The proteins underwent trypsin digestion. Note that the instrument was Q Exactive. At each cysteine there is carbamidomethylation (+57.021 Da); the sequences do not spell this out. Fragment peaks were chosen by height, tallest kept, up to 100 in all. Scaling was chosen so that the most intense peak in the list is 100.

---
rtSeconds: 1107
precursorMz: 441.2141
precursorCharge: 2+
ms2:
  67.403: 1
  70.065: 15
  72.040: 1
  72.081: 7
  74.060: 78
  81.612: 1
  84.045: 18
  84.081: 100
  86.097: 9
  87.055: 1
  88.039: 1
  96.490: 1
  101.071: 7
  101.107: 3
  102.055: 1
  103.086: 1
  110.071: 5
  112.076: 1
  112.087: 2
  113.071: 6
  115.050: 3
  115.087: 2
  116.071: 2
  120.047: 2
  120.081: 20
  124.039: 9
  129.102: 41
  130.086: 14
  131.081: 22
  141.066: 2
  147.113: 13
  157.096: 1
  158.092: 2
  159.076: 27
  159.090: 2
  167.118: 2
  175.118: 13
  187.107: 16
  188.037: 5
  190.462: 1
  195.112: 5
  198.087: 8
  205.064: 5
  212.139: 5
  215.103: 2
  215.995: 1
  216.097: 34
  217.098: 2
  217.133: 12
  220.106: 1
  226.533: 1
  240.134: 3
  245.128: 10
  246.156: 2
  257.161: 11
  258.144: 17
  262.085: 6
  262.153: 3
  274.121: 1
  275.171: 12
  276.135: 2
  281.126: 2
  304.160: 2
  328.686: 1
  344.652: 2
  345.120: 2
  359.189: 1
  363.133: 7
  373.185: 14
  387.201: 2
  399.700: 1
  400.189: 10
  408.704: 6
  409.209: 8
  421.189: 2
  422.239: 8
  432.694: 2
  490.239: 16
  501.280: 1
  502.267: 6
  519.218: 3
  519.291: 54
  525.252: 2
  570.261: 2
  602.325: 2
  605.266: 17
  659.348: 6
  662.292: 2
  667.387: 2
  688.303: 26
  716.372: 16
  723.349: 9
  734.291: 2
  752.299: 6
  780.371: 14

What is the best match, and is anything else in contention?
* TGGM[Oxidation]PFQK, high

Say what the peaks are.
70.065 (imm P), 74.060 (a1), 84.045 (imm Q-NH3), 84.081 (imm K-NH3), 87.055 (internal GG-CO), 101.071 (imm Q), 101.107 (imm K), 115.050 (internal GG), 120.081 (imm F), 129.102 (y1-H2O), 130.086 (y1-NH3), 131.081 (a2), 141.066 (b2-H2O), 147.113 (y1), 159.076 (b2), 198.087 (b3-H2O), 205.064 (internal GM[Oxidation]), 216.097 (b3), 217.098 (b3 13C), 217.133 (internal PF-CO), 245.128 (internal PF), 257.161 (y2-H2O), 258.144 (y2-NH3), 262.085 (internal GGM[Oxidation]), 275.171 (y2), 276.135 (internal FQ), 345.120 (b4-H2O), 363.133 (b4), 373.185 (internal PFQ), 422.239 (y3), 432.694 (precursor-NH3 2+), 501.280 (y4-H2O), 502.267 (y4-NH3), 519.291 (y4), 602.325 (y5-CH4SO), 659.348 (y6-CH4SO), 716.372 (y7-CH4SO), 723.349 (y6), 780.371 (y7)

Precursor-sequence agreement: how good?
Since the calculated m/z is 441.2129, the error works out to +2.7 ppm.

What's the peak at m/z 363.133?
The m/z 363.133 peak is b4, meaning the first 4 residues (TGGM), charge 1+.